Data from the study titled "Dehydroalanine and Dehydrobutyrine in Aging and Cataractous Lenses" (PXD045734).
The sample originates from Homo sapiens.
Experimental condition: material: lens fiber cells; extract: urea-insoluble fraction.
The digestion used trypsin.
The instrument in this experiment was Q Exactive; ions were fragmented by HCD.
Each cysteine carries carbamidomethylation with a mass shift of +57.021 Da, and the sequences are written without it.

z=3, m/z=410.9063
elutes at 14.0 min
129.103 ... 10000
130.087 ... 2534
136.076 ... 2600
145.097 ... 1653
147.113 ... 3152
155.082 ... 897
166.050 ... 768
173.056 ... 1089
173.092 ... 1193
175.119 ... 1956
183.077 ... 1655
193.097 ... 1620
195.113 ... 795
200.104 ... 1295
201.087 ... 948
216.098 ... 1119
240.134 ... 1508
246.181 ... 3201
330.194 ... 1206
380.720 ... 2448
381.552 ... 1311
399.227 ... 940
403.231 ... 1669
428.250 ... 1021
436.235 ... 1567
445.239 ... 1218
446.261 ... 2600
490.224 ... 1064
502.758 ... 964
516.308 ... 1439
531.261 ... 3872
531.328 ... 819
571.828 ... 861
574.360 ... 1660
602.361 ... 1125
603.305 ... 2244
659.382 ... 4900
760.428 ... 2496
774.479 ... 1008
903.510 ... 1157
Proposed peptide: AQKETVKAEVK
Probability: 0.99
Lower-ranked matches: n/a
PTMs: none
Elemental formula: C53H95N15O18
Explained intensity: 42%
Cleavages seen: 7 of 10
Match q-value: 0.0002
Protein: Protein 4.1 (EPB41, P11171)
Position in protein: 587-597
Neutral mass: 1229.697 Da
Assigned peaks:
ion	m/z
y1-H2O	129.10
y1-NH3	130.09
y1	147.11
b2-NH3	183.08
b2	200.10
y2	246.18
y4-H2O	428.25
y4	446.26
y9++	516.31
y10-NH3++	571.83
y5	574.36
y7	774.48
y8	903.51
Probably mixed in: ATGDETGAKVER [z=3] - b2 173.09, y1 175.12, y3 403.23, y4 531.33, y5 602.36, y6 659.38, y7 760.43